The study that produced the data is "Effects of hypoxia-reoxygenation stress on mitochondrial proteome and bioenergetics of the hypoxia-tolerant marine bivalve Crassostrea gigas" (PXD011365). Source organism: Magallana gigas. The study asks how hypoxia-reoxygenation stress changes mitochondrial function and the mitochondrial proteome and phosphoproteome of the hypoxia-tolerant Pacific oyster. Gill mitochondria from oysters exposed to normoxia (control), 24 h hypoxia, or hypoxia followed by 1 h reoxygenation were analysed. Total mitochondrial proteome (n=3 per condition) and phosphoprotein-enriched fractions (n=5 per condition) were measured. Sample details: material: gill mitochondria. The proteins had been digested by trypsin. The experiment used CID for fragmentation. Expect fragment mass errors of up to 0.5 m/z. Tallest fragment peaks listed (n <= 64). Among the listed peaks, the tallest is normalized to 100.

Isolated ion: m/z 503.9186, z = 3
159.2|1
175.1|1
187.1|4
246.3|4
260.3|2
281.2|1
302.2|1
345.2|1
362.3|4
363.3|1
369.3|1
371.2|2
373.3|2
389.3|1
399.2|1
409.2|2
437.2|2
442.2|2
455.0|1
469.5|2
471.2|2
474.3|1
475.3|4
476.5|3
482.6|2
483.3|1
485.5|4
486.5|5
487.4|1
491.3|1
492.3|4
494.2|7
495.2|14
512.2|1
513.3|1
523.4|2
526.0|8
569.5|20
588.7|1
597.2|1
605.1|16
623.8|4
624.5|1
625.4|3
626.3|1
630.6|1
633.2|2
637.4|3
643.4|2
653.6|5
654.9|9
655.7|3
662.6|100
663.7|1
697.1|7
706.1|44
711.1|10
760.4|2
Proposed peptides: {"VSDASGKIEM[Oxidation]TEVK": "99%"}
Theoretical neutral mass: 1508.7392 Da; Error: -3.5 ppm; Explained intensity: 61%; Backbone bonds with an ion: 6 of 13; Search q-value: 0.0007
Identified fragments: 187.1 (b2+), 246.3 (y2+), 526.0 (y9++), 569.5 (y10++), 605.1 (y11++), 633.2 (b12++), 662.6 (y12++), 697.1 (y13-H2O++), 706.1 (y13++)